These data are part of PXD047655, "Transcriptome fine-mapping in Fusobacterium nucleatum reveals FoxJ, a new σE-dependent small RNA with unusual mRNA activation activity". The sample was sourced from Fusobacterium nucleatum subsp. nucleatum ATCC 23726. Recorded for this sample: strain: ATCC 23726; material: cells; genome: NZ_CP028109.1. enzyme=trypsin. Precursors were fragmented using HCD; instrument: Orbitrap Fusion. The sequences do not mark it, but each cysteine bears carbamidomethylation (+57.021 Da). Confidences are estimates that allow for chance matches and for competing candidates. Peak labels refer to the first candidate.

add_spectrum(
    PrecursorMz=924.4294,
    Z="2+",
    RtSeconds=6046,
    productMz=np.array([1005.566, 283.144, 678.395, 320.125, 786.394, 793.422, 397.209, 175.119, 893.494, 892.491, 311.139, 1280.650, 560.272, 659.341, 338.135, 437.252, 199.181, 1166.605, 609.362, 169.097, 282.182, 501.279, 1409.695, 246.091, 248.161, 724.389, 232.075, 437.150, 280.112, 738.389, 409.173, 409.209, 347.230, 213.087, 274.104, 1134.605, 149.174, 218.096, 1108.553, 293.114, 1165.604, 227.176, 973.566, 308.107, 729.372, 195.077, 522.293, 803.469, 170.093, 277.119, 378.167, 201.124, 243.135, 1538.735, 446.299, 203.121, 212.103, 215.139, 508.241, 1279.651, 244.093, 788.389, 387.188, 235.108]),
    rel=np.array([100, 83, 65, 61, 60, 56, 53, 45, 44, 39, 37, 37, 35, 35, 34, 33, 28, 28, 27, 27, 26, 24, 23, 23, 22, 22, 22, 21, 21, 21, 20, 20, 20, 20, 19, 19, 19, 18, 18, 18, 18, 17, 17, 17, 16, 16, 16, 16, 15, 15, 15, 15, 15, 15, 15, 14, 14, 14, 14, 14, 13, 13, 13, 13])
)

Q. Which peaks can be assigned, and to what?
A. 175.119 (y1), 437.252 (y3), 678.395 (y5), 793.422 (y6), 892.491 (y7), 1005.566 (y8), 1165.604 (y9), 1279.651 (y10), 311.139 (b2), 283.144 (a2), 893.494 (y7 M+1)

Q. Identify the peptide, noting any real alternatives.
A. {"FYEENCLVDQIYVR": 0.90}

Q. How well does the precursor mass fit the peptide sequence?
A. Error -6.3 ppm vs. calculated m/z 924.4353.

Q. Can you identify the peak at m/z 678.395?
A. m/z 678.395 is identified as y5, representing the last 5 residues (QIYVR), charge 1+.

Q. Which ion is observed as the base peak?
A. mz=1005.566; ion=y8; description=the last 8 residues (LVDQIYVR), charge 1+

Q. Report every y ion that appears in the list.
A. y1, y3, y5, y6, y7, y8, y9 and y10.